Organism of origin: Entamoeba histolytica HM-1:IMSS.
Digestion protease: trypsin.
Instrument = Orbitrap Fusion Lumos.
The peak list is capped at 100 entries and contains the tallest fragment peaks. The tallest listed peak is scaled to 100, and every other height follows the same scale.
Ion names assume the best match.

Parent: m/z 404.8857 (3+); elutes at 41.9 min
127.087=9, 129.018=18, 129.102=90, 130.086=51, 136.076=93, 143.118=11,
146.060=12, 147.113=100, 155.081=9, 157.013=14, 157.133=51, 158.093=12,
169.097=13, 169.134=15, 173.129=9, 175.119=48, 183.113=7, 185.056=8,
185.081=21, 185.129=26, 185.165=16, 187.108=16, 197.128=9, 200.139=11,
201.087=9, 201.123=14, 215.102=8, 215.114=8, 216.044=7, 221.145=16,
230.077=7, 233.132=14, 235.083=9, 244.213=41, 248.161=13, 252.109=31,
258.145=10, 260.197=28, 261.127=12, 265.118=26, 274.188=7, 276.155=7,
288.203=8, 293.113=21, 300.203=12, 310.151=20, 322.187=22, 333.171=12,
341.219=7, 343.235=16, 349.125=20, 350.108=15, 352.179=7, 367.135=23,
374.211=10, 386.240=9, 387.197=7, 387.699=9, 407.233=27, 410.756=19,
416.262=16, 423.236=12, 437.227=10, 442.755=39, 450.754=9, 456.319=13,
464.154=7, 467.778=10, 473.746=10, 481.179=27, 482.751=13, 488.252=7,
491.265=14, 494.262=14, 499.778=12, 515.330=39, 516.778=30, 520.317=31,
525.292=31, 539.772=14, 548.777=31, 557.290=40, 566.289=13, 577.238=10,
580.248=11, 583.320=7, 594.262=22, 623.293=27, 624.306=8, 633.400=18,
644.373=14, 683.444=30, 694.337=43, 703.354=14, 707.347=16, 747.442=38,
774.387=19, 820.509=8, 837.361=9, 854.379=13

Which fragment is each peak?
y(1)	147.113
y(2)	260.197
y(3)	407.233
y(4)	520.317
y(5)	633.400
y(6)	747.442
y(7)++	442.755
y(8)++	499.778
y(9)++	557.290
b(2)	215.102
b(5)	580.248
y(1)-H2O	129.102
y(1)-NH3	130.086
y(3)-CH4SO	343.235
y(4)-CH4SO	456.319
y(6)-CH4SO	683.444
y(7)-CH4SO	820.509
y(7)-CH4SO++	410.756
y(8)-CH4SO++	467.778
y(8)-NH3++	491.265
y(9)-CH4SO++	525.292
y(9)-NH3++	548.777
a(2)	187.108
int NII	341.219
int DNH	367.135
int IIM[+15.9949]	374.211
int DNHN	481.179
int NIIM[+15.9949]	488.252

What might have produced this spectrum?
VDNHNIIM[+15.9949]IK, 0.99
Looks chimeric with: ATHIPAGPVAHYEVR [z=4] - y(1) 175.119, y(2) 274.188, b(3) 310.151, b(4) 423.236, y(4) 566.289, y(5) 703.354, y(6) 774.387